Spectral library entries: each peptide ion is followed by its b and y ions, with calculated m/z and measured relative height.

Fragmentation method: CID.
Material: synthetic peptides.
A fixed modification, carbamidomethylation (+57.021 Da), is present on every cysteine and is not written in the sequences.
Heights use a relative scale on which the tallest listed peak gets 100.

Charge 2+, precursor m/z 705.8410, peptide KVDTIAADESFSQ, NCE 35
(228.171,1.16) <b2>
(234.108,24.10) <y2>
(343.198,5.17) <b3>
(350.205,0.19) <b7^2+>
(381.177,10.30) <y3>
(444.245,6.01) <b4>
(468.209,18.19) <y4>
(472.240,4.59) <b9^2+>
(557.329,89.50) <b5>
(589.290,0.93) <b11^2+>
(597.251,19.91) <y5>
(628.366,52.54) <b6>
(632.806,11.17) <b12^2+>
(699.404,44.56) <b7>
(712.278,4.01) <y6>
(783.316,47.92) <y7>
(814.430,33.08) <b8>
(854.353,100.00) <y8>
(943.473,35.74) <b9>
(967.437,10.94) <y9>
(1030.505,19.13) <b10>
(1068.484,6.47) <y10>
(1177.573,69.34) <b11>
(1183.511,6.36) <y11>
(1264.606,50.59) <b12>
(1282.580,0.28) <y12>

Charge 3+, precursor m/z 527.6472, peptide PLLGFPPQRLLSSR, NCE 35
(175.095,0.42) <y3^2+>
(175.119,0.42) <y1>
(211.144,9.82) <b2>
(262.151,0.37) <y2>
(288.179,0.13) <y5^2+>
(324.228,3.25) <b3>
(349.183,0.62) <y3>
(366.230,0.20) <y6^2+>
(381.250,1.37) <b4>
(430.259,1.90) <y7^2+>
(462.267,0.90) <y4>
(478.785,2.20) <y8^2+>
(503.795,0.78) <b9^2+>
(527.312,0.02) <y9^2+>
(560.337,0.40) <b10^2+>
(575.351,0.64) <y5>
(600.846,8.50) <y10^2+>
(616.879,0.35) <b11^2+>
(625.371,0.25) <b6>
(629.357,22.46) <y11^2+>
(660.395,0.77) <b12^2+>
(685.899,100.00) <y12^2+>
(722.424,0.13) <b7>
(731.452,0.07) <y6>
(742.441,12.92) <y13^2+>
(850.482,0.09) <b8>
(859.511,0.09) <y7>
(956.564,0.06) <y8>
(1006.583,0.01) <b9>
(1053.616,0.01) <y9>

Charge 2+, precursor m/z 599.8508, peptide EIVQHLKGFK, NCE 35
(243.134,12.85) <b2>
(294.181,7.09) <y2>
(304.164,1.78) <b5^2+>
(342.202,5.82) <b3>
(351.203,37.65) <y3>
(365.224,10.48) <y6^2+>
(429.253,9.25) <y7^2+>
(453.264,10.61) <b8^2+>
(470.261,16.52) <b4>
(478.787,100.00) <y8^2+>
(479.298,100.00) <y4>
(526.798,22.25) <b9^2+>
(535.329,18.87) <y9^2+>
(592.382,41.38) <y5>
(607.320,7.88) <b5>
(720.404,26.00) <b6>
(729.441,56.93) <y6>
(848.499,17.94) <b7>
(857.499,33.08) <y7>
(905.520,10.80) <b8>
(956.568,27.10) <y8>
(1052.589,38.55) <b9>
(1069.652,7.24) <y9>

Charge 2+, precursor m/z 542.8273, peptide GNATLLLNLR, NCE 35
(172.072,4.10) <b2>
(175.119,3.55) <y1>
(243.109,8.00) <b3>
(288.203,15.17) <y2>
(344.156,12.46) <b4>
(371.253,0.44) <y6^2+>
(402.246,71.29) <y3>
(457.241,37.72) <b5>
(457.295,37.72) <y8^2+>
(515.330,85.79) <y4>
(570.325,27.81) <b6>
(628.414,100.00) <y5>
(683.409,26.76) <b7>
(741.498,46.26) <y6>
(797.452,8.24) <b8>
(842.546,32.13) <y7>
(910.536,6.93) <b9>
(913.583,10.49) <y8>

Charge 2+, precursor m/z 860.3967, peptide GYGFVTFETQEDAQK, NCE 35
(275.171,1.98) <y2>
(278.114,3.28) <b3>
(346.208,5.29) <y3>
(425.182,8.47) <b4>
(461.235,9.55) <y4>
(474.717,0.15) <y8^2+>
(524.250,14.94) <b5>
(548.251,0.16) <y9^2+>
(590.278,13.46) <y5>
(598.775,1.57) <y10^2+>
(625.298,10.40) <b6>
(648.309,1.46) <y11^2+>
(718.337,13.45) <y6>
(721.844,3.12) <y12^2+>
(750.354,6.16) <y13^2+>
(772.366,9.94) <b7>
(819.384,36.94) <y7>
(901.409,8.13) <b8>
(948.427,42.75) <y8>
(1002.457,4.80) <b9>
(1095.495,49.05) <y9>
(1130.515,5.47) <b10>
(1196.543,100.00) <y10>
(1259.558,8.39) <b11>
(1295.611,32.86) <y11>
(1374.585,7.50) <b12>
(1442.680,1.03) <y12>
(1445.622,3.97) <b13>
(1499.701,1.64) <y13>
(1573.681,6.59) <b14>

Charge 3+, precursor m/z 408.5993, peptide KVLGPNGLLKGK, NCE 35
(147.113,1.54) <y1>
(166.618,0.13) <y3^2+>
(171.131,0.96) <b3^2+>
(204.134,8.99) <y2>
(223.160,3.35) <y4^2+>
(228.171,6.71) <b2>
(248.168,0.57) <b5^2+>
(279.702,7.97) <y5^2+>
(305.190,2.12) <b6^2+>
(308.213,15.82) <y6^2+>
(332.229,8.73) <y3>
(333.700,7.35) <b7^2+>
(341.255,10.56) <b3>
(365.235,1.77) <y7^2+>
(390.242,3.99) <b8^2+>
(398.276,11.83) <b4>
(413.761,6.95) <y8^2+>
(442.272,52.39) <y9^2+>
(445.313,56.69) <y4>
(495.329,3.61) <b5>
(498.814,100.00) <y10^2+>
(539.343,28.88) <b11^2+>
(548.348,96.92) <y11^2+>
(558.397,5.08) <y5>
(609.372,3.31) <b6>
(615.419,13.31) <y6>
(666.393,17.20) <b7>
(729.462,3.04) <y7>
(779.477,2.92) <b8>
(826.515,1.36) <y8>
(883.536,3.06) <y9>
(892.561,1.79) <b9>
(996.620,0.32) <y10>

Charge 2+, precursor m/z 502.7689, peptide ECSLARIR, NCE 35
(175.119,15.87) <y1>
(258.174,0.67) <y4^2+>
(288.203,7.96) <y2>
(290.081,2.54) <b2>
(314.716,2.28) <y5^2+>
(358.232,8.10) <y6^2+>
(359.171,11.49) <b6^2+>
(377.113,1.41) <b3>
(415.713,0.44) <b7^2+>
(438.248,100.00) <y7^2+>
(444.304,6.47) <y3>
(490.197,1.50) <b4>
(515.341,5.16) <y4>
(561.234,0.84) <b5>
(628.425,2.10) <y5>
(715.457,5.10) <y6>
(717.335,7.95) <b6>
(830.419,17.10) <b7>
(875.488,2.41) <y7>

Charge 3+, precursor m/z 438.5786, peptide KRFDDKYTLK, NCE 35
(143.105,0.06) <b2^2+>
(147.113,3.55) <y1>
(181.126,0.03) <y3^2+>
(216.640,0.13) <b3^2+>
(260.197,1.39) <y2>
(262.658,1.08) <y4^2+>
(274.153,3.40) <b4^2+>
(285.203,0.53) <b2>
(326.705,11.77) <y5^2+>
(331.666,5.26) <b5^2+>
(361.245,3.90) <y3>
(384.219,100.00) <y6^2+>
(395.714,7.43) <b6^2+>
(441.732,0.05) <y7^2+>
(477.246,1.93) <b7^2+>
(515.266,0.74) <y8^2+>
(524.308,14.64) <y4>
(527.769,2.80) <b8^2+>
(547.299,37.62) <b4>
(584.311,16.49) <b9^2+>
(593.317,11.19) <y9^2+>
(652.403,3.32) <y5>
(662.326,5.03) <b5>
(767.430,1.70) <y6>
(790.421,0.55) <b6>
(882.457,0.04) <y7>
(953.484,0.34) <b7>
(1029.525,0.03) <y8>
(1054.532,0.03) <b8>

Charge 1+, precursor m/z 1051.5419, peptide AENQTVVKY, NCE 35
(310.176,10.34) <y2>
(315.130,8.59) <b3>
(409.245,20.31) <y3>
(443.188,36.77) <b4>
(508.313,35.30) <y4>
(544.236,33.13) <b5>
(609.361,53.12) <y5>
(643.305,100.00) <b6>
(737.419,6.14) <y6>
(742.373,96.73) <b7>
(851.462,85.50) <y7>
(870.468,44.31) <b8>
(980.505,4.04) <y8>

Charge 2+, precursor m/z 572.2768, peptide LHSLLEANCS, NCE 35
(251.150,2.73) <b2>
(266.081,12.54) <y2>
(338.182,0.82) <b3>
(347.200,0.40) <b6^2+>
(380.123,13.64) <y3>
(439.740,7.92) <b8^2+>
(451.161,24.28) <y4>
(451.266,24.28) <b4>
(515.735,0.62) <y9^2+>
(519.755,100.00) <b9^2+>
(564.350,81.88) <b5>
(580.203,4.74) <y5>
(693.287,39.67) <y6>
(693.393,39.67) <b6>
(764.430,28.47) <b7>
(806.371,0.50) <y7>
(878.473,19.81) <b8>
(893.403,1.44) <y8>
(1038.504,1.06) <b9>

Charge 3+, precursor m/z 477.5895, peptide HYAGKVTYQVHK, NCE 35
(147.113,5.95) <y1>
(151.068,0.11) <b2^2+>
(192.124,0.05) <y3^2+>
(215.098,0.25) <b4^2+>
(256.153,1.24) <y4^2+>
(279.145,3.19) <b5^2+>
(284.172,6.05) <y2>
(301.130,59.18) <b2>
(328.679,31.96) <b6^2+>
(337.685,2.25) <y5^2+>
(372.167,8.24) <b3>
(379.203,13.49) <b7^2+>
(383.240,6.87) <y3>
(388.208,20.48) <y6^2+>
(429.188,32.79) <b4>
(437.743,33.03) <y7^2+>
(460.735,10.18) <b8^2+>
(501.790,5.24) <y8^2+>
(511.299,8.92) <y4>
(524.764,2.46) <b9^2+>
(530.301,8.65) <y9^2+>
(557.283,76.32) <b5>
(565.819,50.10) <y10^2+>
(574.298,14.59) <b10^2+>
(642.828,72.75) <b11^2+>
(647.351,100.00) <y11^2+>
(656.352,21.50) <b6>
(674.362,22.44) <y5>
(757.399,18.36) <b7>
(775.410,31.40) <y6>
(874.478,8.36) <y7>
(920.462,0.53) <b8>
(1002.573,3.32) <y8>
(1048.521,1.02) <b9>
(1059.595,0.41) <y9>
(1130.632,0.35) <y10>
(1147.589,7.21) <b10>

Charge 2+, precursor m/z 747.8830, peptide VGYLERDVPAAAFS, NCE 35
(253.118,6.46) <y2>
(320.160,0.44) <b3>
(324.155,2.34) <y3>
(395.193,1.67) <y4>
(417.211,0.03) <b7^2+>
(433.245,0.20) <b4>
(466.230,0.75) <y5>
(467.243,0.30) <y9^2+>
(515.272,3.45) <b9^2+>
(531.764,0.22) <y10^2+>
(550.790,2.03) <b10^2+>
(562.287,1.84) <b5>
(563.282,69.53) <y6>
(586.309,19.26) <b11^2+>
(588.306,4.97) <y11^2+>
(621.828,65.92) <b12^2+>
(662.351,2.07) <y7>
(669.838,0.34) <y12^2+>
(695.362,98.05) <b13^2+>
(698.349,0.31) <y13^2+>
(718.388,1.60) <b6>
(777.378,0.76) <y8>
(833.415,5.41) <b7>
(932.484,100.00) <b8>
(933.479,44.31) <y9>
(1029.536,2.13) <b9>
(1062.521,2.01) <y10>
(1100.573,10.13) <b10>
(1171.611,23.73) <b11>
(1175.605,0.83) <y11>
(1242.648,30.59) <b12>
(1389.716,0.06) <b13>

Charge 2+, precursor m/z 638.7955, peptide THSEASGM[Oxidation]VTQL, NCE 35
(239.114,1.99) <b2>
(260.160,9.72) <y2>
(326.146,1.06) <b3>
(361.208,15.06) <y3>
(409.161,1.43) <b8^2+>
(455.188,3.47) <b4>
(458.695,5.60) <b9^2+>
(460.277,6.92) <y4>
(509.219,17.44) <b10^2+>
(526.226,9.94) <b5>
(573.248,100.00) <b11^2+>
(607.312,11.58) <y5>
(613.258,9.91) <b6>
(664.333,6.81) <y6>
(670.279,2.20) <b7>
(751.365,8.91) <y7>
(817.315,19.14) <b8>
(822.403,4.55) <y8>
(916.383,53.52) <b9>
(951.445,0.91) <y9>
(1017.431,37.96) <b10>
(1038.477,2.87) <y10>
(1145.489,2.36) <b11>